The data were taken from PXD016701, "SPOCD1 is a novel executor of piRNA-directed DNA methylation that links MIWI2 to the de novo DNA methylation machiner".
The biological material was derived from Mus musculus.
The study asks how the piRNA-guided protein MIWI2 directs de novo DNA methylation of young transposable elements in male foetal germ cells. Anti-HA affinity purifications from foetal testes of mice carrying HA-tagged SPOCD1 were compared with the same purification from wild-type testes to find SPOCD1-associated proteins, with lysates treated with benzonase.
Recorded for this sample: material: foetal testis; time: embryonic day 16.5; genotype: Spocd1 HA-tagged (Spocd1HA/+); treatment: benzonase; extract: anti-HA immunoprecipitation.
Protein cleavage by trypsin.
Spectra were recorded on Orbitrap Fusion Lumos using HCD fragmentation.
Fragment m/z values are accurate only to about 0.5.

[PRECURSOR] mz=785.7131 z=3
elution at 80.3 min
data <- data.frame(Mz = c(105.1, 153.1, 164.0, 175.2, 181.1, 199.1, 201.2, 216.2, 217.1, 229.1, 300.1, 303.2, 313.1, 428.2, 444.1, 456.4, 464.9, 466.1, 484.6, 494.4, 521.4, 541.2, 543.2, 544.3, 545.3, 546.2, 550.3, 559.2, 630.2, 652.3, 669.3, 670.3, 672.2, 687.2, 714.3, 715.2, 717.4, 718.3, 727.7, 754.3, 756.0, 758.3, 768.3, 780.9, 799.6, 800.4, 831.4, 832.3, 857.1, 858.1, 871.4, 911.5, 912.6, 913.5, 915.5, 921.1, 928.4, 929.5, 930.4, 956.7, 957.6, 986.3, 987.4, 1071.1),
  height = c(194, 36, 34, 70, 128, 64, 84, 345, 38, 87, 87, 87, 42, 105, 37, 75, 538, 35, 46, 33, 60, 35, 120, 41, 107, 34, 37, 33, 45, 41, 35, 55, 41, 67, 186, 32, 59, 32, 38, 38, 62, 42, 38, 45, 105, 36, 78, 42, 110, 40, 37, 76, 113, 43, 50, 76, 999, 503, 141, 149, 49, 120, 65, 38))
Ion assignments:
ion	m/z
y1	175.2
b2-NH3	199.1
b2	216.2
y2	303.2
b3	313.1
b4	444.1
y8²⁺	464.9
y9²⁺	521.4
y4	545.3
y4 isotope	546.2
b14²⁺ or y20³⁺	714.3
y6	717.4
y6 isotope	718.3
y14²⁺	756.0
b7	758.3
y15²⁺	799.6
y7	831.4
y7 isotope	832.3
y16²⁺	857.1
y17²⁺	921.1
y8	928.4
y8 isotope	929.5
y18²⁺	956.7
Interpretation: SQPMAQDSGPSDLLPNGDLEKR 0.99
Elemental formula: C97H159N29O37S
Monoisotopic mass: 2354.1172 Da
Error: +0.1 ppm
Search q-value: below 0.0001
From protein: DNA (cytosine-5)-methyltransferase 3A (Dnmt3a, O88508)
Residues: 72-93
Taxon: Mus musculus
Neutral mass: 2354.117 Da
Order not shown by the fragments: S1-Q2, G9-L13, G17-D18, L19-E20